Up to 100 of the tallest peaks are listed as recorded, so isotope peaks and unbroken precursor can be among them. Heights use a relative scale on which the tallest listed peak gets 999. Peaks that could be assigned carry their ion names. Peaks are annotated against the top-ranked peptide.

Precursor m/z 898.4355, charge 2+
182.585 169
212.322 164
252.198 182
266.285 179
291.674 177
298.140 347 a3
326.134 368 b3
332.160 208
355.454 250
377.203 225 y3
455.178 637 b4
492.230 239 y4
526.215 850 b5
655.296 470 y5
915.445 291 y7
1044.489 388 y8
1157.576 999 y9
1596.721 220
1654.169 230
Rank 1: [Gln->pyro-Glu]-QDVEALIEFIYDTEK
Confidence: confident, 99%
Alternatives: none in contention
Chemical formula: C82H122N16O29; Calculated monoisotopic mass: 1794.8564 Da; Backbone bonds with an ion: 9 of 14; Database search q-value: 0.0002; Stretches of unproven order: Q1-V3, F9-I10, T13-K15

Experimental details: Source organism: Saccharomyces cerevisiae. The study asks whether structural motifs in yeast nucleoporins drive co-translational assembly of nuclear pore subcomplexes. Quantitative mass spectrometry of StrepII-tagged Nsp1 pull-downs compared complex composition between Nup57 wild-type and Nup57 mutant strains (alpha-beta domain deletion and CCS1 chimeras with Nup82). Experimental condition: material: affinity pull-down eluate. Digestion protease: trypsin. The mass spectrometer was Orbitrap Fusion Lumos. Charge deconvolution was applied to those fragments whose charge was readable.